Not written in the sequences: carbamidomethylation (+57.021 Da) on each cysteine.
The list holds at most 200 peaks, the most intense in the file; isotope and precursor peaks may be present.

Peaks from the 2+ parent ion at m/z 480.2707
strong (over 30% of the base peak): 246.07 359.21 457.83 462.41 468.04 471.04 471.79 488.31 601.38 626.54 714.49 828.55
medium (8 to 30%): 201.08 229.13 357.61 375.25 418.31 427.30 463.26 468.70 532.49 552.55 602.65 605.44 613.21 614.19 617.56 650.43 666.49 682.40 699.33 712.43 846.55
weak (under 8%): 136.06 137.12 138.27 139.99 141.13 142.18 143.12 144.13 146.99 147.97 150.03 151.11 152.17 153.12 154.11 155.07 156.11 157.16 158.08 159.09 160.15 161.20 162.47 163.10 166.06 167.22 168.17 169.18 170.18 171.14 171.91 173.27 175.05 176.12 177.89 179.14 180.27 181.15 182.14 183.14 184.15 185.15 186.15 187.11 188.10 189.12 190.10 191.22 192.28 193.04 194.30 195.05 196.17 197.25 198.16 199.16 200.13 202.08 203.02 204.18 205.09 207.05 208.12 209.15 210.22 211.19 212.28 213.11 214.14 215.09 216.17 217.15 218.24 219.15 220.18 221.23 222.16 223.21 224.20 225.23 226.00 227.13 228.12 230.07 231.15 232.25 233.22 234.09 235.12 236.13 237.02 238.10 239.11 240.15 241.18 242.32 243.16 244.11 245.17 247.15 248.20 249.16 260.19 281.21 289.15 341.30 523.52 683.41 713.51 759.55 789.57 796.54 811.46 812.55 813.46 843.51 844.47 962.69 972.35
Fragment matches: y2 at 260.19, y4 at 488.31, y5 at 601.38, y6 at 714.49, y7 at 828.55, b2 at 246.07, b3 at 359.21, b7 at 813.46, y7-NH3 at 811.46, b2-NH3 at 229.13, b3-H2O at 341.30, b6-H2O at 682.40, b7-NH3 at 796.54, precursor-H2O 2+ at 471.04
Ranking:
1) MNLLNNLK [0.99]
Theoretical neutral mass: 958.5270 Da; From protein: DNA repair protein RecN (recN, A0A0H3KCW4); Residues: 307-314; Precursor neutral mass: 958.527 Da; Stretches of unproven order: none

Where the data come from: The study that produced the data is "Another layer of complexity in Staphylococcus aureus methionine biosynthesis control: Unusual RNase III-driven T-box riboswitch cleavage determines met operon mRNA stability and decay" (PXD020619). Species of origin: Staphylococcus aureus subsp. aureus str. Newman. Experimental condition: strain: Newman; material: cells; medium: chemically defined medium without methionine; treatment: methionine addition after methionine deprivation; dose: 10 mM methionine. The enzyme used for digestion was trypsin. MS2 resolution: low (0.5 m/z tolerance).